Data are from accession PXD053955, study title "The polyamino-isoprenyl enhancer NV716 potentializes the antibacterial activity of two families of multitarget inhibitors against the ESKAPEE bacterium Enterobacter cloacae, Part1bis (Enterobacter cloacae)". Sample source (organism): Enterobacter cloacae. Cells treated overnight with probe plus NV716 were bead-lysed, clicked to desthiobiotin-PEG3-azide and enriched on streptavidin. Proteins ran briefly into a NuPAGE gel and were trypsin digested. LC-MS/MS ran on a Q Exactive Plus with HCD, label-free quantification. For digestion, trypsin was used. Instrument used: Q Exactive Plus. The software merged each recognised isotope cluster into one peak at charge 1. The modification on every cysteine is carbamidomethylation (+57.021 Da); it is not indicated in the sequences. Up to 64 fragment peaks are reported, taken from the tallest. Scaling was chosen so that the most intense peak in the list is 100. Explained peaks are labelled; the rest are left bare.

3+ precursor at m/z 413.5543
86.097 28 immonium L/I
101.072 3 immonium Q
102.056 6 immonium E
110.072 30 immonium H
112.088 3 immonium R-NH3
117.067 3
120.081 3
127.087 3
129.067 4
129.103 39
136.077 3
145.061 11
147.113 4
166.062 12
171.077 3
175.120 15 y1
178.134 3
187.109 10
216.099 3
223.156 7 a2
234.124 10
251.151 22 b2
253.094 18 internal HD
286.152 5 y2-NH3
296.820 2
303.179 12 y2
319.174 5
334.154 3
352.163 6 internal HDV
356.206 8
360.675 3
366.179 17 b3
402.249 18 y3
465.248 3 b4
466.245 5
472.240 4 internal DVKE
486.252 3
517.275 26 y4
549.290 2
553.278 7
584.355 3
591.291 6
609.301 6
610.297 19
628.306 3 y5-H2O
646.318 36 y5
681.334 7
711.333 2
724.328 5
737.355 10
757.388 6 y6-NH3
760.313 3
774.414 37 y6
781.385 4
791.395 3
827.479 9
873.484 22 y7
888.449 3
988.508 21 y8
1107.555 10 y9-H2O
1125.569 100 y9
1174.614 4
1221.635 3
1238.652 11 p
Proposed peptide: LHDVKEDVQR - very high, 99%
Formula: C52H87N17O18
Theoretical neutral mass: 1237.6415 Da
Explained intensity: 66%
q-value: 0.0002
Organism: Enterobacter cloacae
Measured neutral mass: 1237.641 Da